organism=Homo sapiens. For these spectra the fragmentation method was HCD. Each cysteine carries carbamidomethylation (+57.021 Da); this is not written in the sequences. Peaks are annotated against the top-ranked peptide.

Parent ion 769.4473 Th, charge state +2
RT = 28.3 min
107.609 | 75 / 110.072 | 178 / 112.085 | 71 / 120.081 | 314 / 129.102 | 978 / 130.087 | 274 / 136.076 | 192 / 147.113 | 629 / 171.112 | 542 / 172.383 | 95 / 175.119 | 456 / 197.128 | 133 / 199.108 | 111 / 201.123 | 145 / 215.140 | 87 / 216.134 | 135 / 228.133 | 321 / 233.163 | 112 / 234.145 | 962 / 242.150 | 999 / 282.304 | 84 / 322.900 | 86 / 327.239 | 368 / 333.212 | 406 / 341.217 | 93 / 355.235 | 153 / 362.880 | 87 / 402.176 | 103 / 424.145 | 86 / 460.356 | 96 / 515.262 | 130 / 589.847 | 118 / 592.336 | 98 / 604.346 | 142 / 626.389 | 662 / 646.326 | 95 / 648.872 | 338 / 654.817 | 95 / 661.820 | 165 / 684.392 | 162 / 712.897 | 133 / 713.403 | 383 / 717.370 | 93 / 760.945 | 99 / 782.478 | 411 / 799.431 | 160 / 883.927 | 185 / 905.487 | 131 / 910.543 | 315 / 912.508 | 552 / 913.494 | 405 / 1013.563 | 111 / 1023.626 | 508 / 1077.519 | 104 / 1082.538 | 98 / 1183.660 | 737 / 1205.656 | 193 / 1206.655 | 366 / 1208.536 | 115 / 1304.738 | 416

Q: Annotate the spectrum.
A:
242.150	b3
129.102	y1-H2O
234.145	y2
1183.660	y10
626.389	y6
147.113	y1
912.508	b8
171.112	b2
1023.626	y9
1304.738	b12
782.478	y7
333.212	y3
327.239	a4
648.872	y11(2+)
910.543	y8
130.087	y1-NH3
684.392	y12(2+)
355.235	b4
216.134	y2-H2O
197.128	internal PV
712.897	y13(2+)
515.262	b5
760.945	p-NH3(2+)
592.336	y10(2+)
112.085	imm(R-NH3)

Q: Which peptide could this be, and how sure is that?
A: LGALCLQRPPVVSK (0.99)

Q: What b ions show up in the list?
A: b2, b3, b4, b5, b8 and b12.

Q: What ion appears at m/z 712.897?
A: It is y13(2+) at m/z 712.897: the last 13 residues (GALCLQRPPVVSK), charge 2+.

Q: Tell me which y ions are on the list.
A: y1, y2, y3, y6, y7, y8, y9, y10, y11, y12 and y13.